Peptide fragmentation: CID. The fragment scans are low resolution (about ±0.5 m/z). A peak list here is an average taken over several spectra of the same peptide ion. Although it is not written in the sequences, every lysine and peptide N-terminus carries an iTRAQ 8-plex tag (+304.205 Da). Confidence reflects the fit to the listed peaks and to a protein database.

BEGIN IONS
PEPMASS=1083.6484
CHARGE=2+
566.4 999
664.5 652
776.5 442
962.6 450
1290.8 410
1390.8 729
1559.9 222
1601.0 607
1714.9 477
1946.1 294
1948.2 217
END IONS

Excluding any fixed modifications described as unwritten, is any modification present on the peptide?
No, nothing to report.

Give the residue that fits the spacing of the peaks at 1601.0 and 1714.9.
It works out to 113.9, which fits asparagine (N) (residue mass 114.0).

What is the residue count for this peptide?
A total of 14 residues.

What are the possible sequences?
FNPLWNTLVLGGVK (99%)

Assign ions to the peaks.
566.4 (b2); 1390.8 (y10); 664.5 (y4); 1601.0 (y12); 1714.9 (y13); 962.6 (b5); 776.5 (b4); 1290.8 (b8); 1559.9 (b11)

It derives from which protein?
Proteasome subunit beta type-4 (PBG1, Q7DLR9), residues 126 to 139.